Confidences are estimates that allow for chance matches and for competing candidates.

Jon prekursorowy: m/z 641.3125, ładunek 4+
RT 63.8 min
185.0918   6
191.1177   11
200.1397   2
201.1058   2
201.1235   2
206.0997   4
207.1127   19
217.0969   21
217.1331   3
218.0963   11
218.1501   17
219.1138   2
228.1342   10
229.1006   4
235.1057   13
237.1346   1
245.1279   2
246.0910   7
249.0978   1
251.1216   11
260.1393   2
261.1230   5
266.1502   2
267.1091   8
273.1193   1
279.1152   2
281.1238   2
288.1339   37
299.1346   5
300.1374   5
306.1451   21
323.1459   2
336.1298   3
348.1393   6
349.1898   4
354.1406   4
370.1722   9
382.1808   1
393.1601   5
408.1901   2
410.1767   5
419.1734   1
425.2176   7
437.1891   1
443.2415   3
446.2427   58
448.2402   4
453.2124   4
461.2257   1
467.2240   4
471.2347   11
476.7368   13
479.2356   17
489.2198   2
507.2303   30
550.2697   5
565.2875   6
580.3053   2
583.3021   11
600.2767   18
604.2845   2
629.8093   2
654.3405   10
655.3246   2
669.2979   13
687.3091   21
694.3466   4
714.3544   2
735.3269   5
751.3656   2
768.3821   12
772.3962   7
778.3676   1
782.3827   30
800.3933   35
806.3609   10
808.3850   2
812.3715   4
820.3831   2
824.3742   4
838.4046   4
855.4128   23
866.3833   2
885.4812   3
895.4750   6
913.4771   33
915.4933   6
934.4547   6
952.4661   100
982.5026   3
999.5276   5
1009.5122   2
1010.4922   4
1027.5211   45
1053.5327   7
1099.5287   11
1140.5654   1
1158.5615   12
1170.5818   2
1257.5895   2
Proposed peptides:
* SFVHESLLNMFSAFPSNAHPMAK - high
Mods: none
Chemical formula: C116H172N30O32S2
Calculated mass: 2561.2195 Da
Error: +0.5 ppm
Backbone bonds with an ion: 18 of 22
From protein: Citrate synthase (gltA, P56062)
Position in protein: 112-134
Precursor neutral mass: 2561.221 Da
Identified fragments: {"y9": 952.4661, "y4": 446.2427, "b9": 1027.5211, "FSA-H2O internal": 288.1339, "b7": 800.3933, "b8": 913.4771, "b7-H2O": 782.3827, "PSNAH internal": 507.2303, "y8": 855.4128, "b2-H2O": 217.0969, "b6": 687.3091, "FSA internal": 306.1451, "a2": 207.1127, "b5": 600.2767, "y2": 218.1501, "y9++": 476.7368, "b6-H2O": 669.2979, "b2": 235.1057, "b10": 1158.5615, "y7": 768.3821, "y5": 583.3021, "NM-CO internal": 218.0963, "AF-CO internal": 191.1177, "b4": 471.2347, "MF-CO internal": 251.1216, "y10": 1099.5287, "y6": 654.3405, "LN internal": 228.1342, "PSNA internal": 370.1722, "HE internal": 267.1091, "NM internal": 246.0910, "a7": 772.3962, "y9-H2O": 934.4547, "b8-H2O": 895.4750, "PS internal": 185.0918, "PMA internal": 300.1374, "PSN internal": 299.1346, "SNAH internal": 410.1767, "y10++": 550.2697, "NMF internal": 393.1601, "a9": 999.5276, "y3": 349.1898, "b8-H2O++": 448.2402, "HES internal": 354.1406, "b9-NH3": 1010.4922, "PM internal": 229.1006, "VHES internal": 453.2124, "HESL internal": 467.2240, "a4": 443.2415, "FP-CO internal": 217.1331, "HES-H2O internal": 336.1298, "a8": 885.4812, "FP internal": 245.1279, "MF internal": 279.1152, "y11": 1170.5818, "AF internal": 219.1138, "y2-NH3": 201.1235, "PSNAHP internal": 604.2845, "PM-CO internal": 201.1058, "PSN-H2O internal": 281.1238, "NAH internal": 323.1459, "b9-H2O": 1009.5122, "y2-H2O": 200.1397, "VH internal": 237.1346, "SNA internal": 273.1193, "HE-H2O internal": 249.0978}

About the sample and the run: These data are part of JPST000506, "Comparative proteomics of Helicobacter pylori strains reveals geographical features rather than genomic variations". Experimental condition: organism: Helicobacter pylori. Digestion of the proteins employed trypsin.